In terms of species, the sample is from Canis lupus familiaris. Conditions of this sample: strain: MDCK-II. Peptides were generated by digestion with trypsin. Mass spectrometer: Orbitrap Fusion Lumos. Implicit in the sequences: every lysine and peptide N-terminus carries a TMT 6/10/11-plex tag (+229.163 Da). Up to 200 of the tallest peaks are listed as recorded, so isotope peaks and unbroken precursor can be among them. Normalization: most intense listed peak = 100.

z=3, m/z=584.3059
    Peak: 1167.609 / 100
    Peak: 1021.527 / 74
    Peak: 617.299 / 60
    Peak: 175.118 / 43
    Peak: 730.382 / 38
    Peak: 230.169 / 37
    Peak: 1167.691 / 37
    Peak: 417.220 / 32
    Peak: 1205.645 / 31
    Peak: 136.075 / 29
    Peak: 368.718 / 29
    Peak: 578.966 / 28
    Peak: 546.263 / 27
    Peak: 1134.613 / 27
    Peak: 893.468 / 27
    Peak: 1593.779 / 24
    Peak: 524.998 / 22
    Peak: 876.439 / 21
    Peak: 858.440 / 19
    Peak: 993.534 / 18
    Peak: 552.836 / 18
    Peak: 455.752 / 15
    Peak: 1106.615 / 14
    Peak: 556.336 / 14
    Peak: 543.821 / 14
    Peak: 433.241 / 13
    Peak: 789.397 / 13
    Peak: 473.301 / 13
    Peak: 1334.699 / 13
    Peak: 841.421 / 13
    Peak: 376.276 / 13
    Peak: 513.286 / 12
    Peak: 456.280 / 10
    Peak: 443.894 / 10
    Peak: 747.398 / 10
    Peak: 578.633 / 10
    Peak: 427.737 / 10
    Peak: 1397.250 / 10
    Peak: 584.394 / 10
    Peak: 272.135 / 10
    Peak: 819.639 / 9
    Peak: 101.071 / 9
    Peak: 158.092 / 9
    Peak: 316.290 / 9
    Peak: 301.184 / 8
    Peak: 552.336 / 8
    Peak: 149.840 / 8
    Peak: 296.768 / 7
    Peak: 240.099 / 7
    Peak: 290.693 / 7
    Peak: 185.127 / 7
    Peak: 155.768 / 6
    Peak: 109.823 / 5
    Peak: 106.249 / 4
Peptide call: RSQYEQLAEQNR
Estimated probability: 0.99
Calculated mass: 1749.8961 Da
Error: -0.1 ppm
Bond coverage: 8 of 11
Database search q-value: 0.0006
Protein: Keratin, type I cytoskeletal 10 (KRT10, P13645)
Protein positions: 322-333
Measured neutral mass: 1749.896 Da
Fragment assignments:
- 101.071: imm(Q)
- 136.075: imm(Y)
- 158.092: y1-NH3
- 175.118: y1
- 185.127: internal LA
- 230.169: intact tag
- 272.135: y2-NH3
- 301.184: b3^2
- 417.220: y3
- 456.280: b2-NH3
- 473.301: b2
- 546.263: y4
- 578.633: precursor-NH3^3
- 617.299: y5
- 730.382: y6
- 747.398: b4-NH3
- 841.421: y7-NH3
- 858.440: y7
- 876.439: b5-NH3
- 893.468: b5
- 993.534: a6
- 1021.527: b6
- 1106.615: a7
- 1134.613: b7
- 1205.645: b8
- 1334.699: b9